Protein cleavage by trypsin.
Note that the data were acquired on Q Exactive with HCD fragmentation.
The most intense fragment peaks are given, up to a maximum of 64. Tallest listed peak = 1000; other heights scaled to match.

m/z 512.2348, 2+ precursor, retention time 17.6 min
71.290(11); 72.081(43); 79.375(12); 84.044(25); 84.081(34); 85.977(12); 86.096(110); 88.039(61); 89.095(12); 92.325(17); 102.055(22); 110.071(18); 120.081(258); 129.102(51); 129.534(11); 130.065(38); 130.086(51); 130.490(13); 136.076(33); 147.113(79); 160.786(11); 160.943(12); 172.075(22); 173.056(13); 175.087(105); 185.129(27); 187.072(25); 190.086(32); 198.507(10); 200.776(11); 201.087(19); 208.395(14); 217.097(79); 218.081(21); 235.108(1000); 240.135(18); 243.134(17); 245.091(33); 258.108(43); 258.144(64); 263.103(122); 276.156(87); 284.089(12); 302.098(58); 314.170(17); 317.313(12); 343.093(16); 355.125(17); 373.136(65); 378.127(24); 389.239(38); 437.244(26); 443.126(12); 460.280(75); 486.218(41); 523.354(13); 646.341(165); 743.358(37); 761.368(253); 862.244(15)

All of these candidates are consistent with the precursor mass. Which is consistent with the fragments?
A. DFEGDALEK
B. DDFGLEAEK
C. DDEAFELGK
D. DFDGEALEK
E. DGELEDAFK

Option D, DFDGEALEK. Match counts for b and y ions: 6 for A, 4 for B, 1 for C, 8 for D and 3 for E.

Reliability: 99%
Assigned peaks:
* 235.108 = a2
* 120.081 = F immonium
* 761.368 = y7
* 646.341 = y6
* 263.103 = b2
* 86.096 = L/I immonium
* 276.156 = y2
* 147.113 = y1
* 460.280 = y4
* 373.136 = internal DGEA
* 258.144 = y2-H2O
* 88.039 = a1
* 302.098 = internal DGE
* 129.102 = y1-H2O
* 130.086 = y1-NH3
* 258.108 = internal GEA
* 389.239 = y3
* 743.358 = y7-H2O
* 84.081 = K-NH3 immonium
* 245.091 = b2-H2O
* 185.129 = internal AL
* 84.044 = E-H2O immonium
* 187.072 = internal GE
* 378.127 = b3
* 102.055 = E immonium
* 201.087 = internal EA
* 243.134 = internal LE
* 314.170 = internal EAL
* 173.056 = internal DG
* 284.089 = internal DGE-H2O